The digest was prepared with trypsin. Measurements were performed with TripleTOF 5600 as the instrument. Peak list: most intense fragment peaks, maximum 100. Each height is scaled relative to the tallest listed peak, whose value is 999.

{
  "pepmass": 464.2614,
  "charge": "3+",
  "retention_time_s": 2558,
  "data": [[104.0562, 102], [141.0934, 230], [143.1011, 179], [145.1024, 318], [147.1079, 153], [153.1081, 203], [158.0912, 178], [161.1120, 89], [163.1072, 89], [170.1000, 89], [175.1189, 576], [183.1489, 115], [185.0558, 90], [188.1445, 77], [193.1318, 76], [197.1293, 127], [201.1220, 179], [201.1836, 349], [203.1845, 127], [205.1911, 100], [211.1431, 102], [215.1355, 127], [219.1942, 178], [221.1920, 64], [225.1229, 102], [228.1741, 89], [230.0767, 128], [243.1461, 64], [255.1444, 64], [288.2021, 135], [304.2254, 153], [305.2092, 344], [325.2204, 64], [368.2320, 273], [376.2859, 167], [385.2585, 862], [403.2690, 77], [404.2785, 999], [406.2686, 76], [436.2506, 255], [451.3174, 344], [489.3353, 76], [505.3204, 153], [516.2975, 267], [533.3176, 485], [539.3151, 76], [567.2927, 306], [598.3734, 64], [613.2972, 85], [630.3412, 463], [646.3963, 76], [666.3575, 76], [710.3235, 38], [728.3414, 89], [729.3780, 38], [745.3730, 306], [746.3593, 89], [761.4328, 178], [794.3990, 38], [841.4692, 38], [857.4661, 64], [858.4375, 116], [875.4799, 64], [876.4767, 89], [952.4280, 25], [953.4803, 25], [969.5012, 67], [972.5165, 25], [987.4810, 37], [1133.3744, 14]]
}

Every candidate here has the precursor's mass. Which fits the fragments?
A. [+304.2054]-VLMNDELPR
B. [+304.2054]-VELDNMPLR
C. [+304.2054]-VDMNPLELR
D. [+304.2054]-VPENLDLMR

Pick B, [+304.2054]-VELDNMPLR. Matching the b and y ions to the spectrum gives 5 for A, 14 for B, 4 for C and 4 for D.

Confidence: 99%
Labelled peaks: 158.0912 [y1-NH3]; 175.1189 [y1]; 183.1489 [internal PL-CO]; 193.1318 [y3++]; 211.1431 [internal PL]; 230.0767 [internal DN]; 288.2021 [y2]; 368.2320 [y3-NH3]; 376.2859 [a1]; 385.2585 [y3]; 404.2785 [b1]; 505.3204 [a2]; 516.2975 [y4]; 533.3176 [b2]; 630.3412 [y5]; 646.3963 [b3]; 728.3414 [y6-NH3]; 745.3730 [y6]; 761.4328 [b4]; 857.4661 [b5-H2O]; 858.4375 [y7]; 875.4799 [b5]; 969.5012 [y8-H2O]; 987.4810 [y8]